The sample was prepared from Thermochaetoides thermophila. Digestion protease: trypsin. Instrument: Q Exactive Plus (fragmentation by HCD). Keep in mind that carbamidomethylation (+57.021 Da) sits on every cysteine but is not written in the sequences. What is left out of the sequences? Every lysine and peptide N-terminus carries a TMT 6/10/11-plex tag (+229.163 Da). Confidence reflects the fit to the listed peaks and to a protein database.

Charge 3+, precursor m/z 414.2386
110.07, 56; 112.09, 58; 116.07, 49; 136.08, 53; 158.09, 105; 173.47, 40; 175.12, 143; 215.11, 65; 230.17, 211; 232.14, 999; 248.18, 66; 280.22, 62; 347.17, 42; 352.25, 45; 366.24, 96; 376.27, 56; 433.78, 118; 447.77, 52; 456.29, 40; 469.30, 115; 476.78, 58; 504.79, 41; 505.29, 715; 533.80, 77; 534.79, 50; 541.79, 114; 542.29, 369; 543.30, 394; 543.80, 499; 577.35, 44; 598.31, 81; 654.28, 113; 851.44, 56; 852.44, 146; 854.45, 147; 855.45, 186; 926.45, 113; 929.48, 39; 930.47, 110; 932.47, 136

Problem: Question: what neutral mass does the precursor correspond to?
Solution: That works out to 1239.694 Da: (m/z − 1.00728) × 3.

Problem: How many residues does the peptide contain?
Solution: 7 residues.

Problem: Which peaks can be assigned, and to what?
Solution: 232.14 y2, 505.29 b5²⁺, 230.17 tag ion, 175.12 y1, 654.28 y6, 158.09 y1-NH3, 366.24 b3²⁺, 533.80 b6²⁺, 215.11 y2-NH3, 112.09 immonium R-NH3, 136.08 immonium Y, 447.77 b4²⁺, 347.17 y3

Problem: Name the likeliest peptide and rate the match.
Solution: KGSYDGR [99%]

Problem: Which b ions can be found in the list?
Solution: b3, b4, b5 and b6.

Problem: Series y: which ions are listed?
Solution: y1, y2, y3 and y6.